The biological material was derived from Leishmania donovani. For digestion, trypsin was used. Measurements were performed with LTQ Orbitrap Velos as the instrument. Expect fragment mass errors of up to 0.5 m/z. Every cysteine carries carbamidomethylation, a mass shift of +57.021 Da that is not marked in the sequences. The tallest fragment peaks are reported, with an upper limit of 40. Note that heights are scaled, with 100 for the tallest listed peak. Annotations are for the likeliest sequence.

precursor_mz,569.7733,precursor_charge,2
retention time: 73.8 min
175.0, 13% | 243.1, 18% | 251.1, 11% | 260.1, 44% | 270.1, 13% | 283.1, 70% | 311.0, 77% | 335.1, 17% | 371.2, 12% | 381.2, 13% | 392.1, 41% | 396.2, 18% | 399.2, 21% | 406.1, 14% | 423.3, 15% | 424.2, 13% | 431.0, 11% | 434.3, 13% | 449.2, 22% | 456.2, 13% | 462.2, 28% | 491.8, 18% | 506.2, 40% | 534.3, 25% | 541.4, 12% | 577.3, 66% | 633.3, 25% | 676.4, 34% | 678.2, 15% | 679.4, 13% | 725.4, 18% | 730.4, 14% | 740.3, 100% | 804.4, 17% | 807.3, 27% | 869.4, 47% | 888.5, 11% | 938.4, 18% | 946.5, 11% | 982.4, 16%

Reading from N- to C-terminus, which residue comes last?
Arginine, i.e. R.

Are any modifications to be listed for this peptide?
No, nothing to report.

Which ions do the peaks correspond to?
175.0 y(1) | 335.1 y(2) | 392.1 y(3) | 506.2 y(4) | 577.3 y(5) | 740.3 y(6) | 869.4 y(7) | 982.4 y(8) | 491.8 y(8)^2+ | 541.4 y(9)^2+ | 270.1 b(3) | 399.2 b(4) | 633.3 b(6) | 804.4 b(8) | 381.2 b(4)-H2O | 946.5 b(9)-H2O | 371.2 a(4) | 534.3 a(5)

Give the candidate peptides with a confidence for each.
GVLEYANGCR (confidence 0.99)

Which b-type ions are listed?
b3, b4, b6 and b8.

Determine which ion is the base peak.
For m/z 740.3, the assignment is y(6): the last 6 residues (YANGCR), charge 1+.

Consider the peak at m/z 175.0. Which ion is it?
Ion: y(1). m/z: 175.0. Corresponds to the last residue (R), charge 1+.

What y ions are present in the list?
y1, y2, y3, y4, y5, y6, y7, y8 and y9.